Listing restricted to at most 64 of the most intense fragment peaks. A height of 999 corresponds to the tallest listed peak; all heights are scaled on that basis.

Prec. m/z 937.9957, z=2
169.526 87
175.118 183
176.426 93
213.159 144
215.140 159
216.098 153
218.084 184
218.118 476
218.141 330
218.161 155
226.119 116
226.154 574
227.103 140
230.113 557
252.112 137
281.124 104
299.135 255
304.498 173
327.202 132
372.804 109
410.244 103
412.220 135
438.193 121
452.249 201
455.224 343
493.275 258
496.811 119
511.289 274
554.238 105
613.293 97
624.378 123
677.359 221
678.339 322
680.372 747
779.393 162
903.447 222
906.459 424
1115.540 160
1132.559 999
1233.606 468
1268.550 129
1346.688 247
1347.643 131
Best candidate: LVNTTITPEPEPKPQPN
Estimated confidence: almost certain, 99%
Modified residues: none
Bonds covered: 9 of 16
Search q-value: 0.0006
Source protein: Leucine zipper protein 1 (LUZP1, Q86V48)
Location: 673-689
Observed mass: 1873.977 Da
Peptide ends: one end was not made by the enzyme
Fragment matches: y2 +PN at 230.113, y4 +PQ at 455.224, y6 +PK at 680.372, y8 +PE at 906.459, y10 +PE at 1132.559, y11 +T at 1233.606, y12 +I at 1346.688, b2 +LV at 213.159, b3 +N at 327.202, y4-NH3 at 438.193, y10-NH3 at 1115.540, b4-H2O at 410.244, b5-H2O at 511.289, int TI at 215.140, int NT at 216.098, int PQ at 226.119, int PK at 226.154, int PE at 227.103, int PEPK at 452.249, int PEPKPQ at 677.359, int PEPEPK at 678.339

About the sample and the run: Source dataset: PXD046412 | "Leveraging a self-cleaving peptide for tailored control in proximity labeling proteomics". The origin of the sample is Homo sapiens. Sample conditions: material: cells; extract: streptavidin pull-down of biotinylated proteins. Protein digestion was performed with trypsin. What were the spectra measured on? Q Exactive HF. These are deconvoluted peaks, so an ion of higher charge, the precursor included, can appear at its 1+ m/z.